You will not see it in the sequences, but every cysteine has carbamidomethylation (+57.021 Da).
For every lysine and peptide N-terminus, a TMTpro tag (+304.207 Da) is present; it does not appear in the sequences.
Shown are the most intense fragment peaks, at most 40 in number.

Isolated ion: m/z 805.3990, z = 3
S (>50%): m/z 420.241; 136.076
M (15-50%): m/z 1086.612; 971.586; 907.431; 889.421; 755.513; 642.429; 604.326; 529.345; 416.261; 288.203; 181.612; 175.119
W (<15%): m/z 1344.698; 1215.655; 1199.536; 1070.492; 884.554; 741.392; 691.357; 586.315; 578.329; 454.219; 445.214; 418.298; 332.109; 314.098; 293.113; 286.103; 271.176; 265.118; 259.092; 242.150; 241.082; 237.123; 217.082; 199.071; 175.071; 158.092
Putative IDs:
1. DPSSDTYEEDSELLLQIR (confidence 0.99)
Modifications: only the fixed ones | Chemical formula: C97[13C]7H165N23[15N]2O40 | Bonds covered: 15 of 17 | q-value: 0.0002 | From protein: SUMO-activating enzyme subunit 1 (SAE1, Q9UBE0) | Protein positions: 256-273 | Organism: Homo sapiens | Precursor neutral mass: 2413.175 Da | Order not shown by the fragments: P2-S3, D5-T6
Identified fragments:
420.241	b1
136.076	Imm-Y
529.345	y4
907.431	b6
175.119	y1
889.421	b6-H2O
416.261	y3
642.429	y5
971.586	y8
604.326	b3
755.513	y6
288.203	y2
1086.612	y9
199.071	int DT-H2O
691.357	b4
241.082	int EE-H2O
265.118	int TY
293.113	int YE
884.554	y7
1215.655	y10
314.098	int EDS-H2O
1070.492	b7
217.082	int DT
586.315	b3-H2O
271.176	y2-NH3
237.123	int TY-CO
242.150	int LQ
158.092	y1-NH3
1344.698	y11
1199.536	b8
332.109	int EDS
259.092	int EE
175.071	int SS

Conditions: Source species: Homo sapiens. Experimental condition: material: Merkel cell carcinoma cells. Peptides were produced with trypsin as the protease. Fragmentation was carried out by HCD, with Orbitrap Eclipse as the instrument.